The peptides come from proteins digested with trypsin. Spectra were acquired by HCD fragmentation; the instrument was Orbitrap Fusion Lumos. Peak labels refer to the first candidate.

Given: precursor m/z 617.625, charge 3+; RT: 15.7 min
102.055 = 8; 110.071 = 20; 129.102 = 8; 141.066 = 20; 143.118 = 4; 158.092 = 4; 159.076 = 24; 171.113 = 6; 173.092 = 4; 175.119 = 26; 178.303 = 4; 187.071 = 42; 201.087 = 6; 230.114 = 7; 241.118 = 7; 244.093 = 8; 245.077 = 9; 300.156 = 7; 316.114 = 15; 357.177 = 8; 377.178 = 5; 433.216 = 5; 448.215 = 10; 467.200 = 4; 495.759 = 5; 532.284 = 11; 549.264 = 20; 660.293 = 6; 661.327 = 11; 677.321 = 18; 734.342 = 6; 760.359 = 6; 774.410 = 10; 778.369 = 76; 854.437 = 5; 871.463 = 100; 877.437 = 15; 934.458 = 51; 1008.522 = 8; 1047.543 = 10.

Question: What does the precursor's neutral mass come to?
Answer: 1849.853 Da, the result of (m/z minus 1.00728) times 3.

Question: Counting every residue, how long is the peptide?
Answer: Length: 17 residues.

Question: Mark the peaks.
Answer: 102.055 imm. E; 110.071 imm. H; 143.118 int AV-CO; 158.092 y1-NH3; 159.076 a2; 171.113 int AV; 173.092 int EA-CO; 175.119 y1; 187.071 b2; 201.087 int EA; 244.093 int EN; 245.077 int DE; 316.114 b3; 433.216 y4; 495.759 y9-H2O^2+; 532.284 y5; 660.293 b12^2+; 661.327 y6; 774.410 y7; 854.437 y8-NH3; 871.463 y8; 1008.522 y9

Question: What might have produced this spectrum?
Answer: ADEAVENNHPLEVNSGR
Estimated confidence: 99%
Another precursor seems to contribute: GELGVTQTASDR, 2+, precursor 617.31. Ions: 300.156 b3; 357.177 b4; 377.178 y3; 448.215 y4; 549.264 y5; 677.321 y6; 778.369 y7; 877.437 y8; 934.458 y9; 1047.543 y10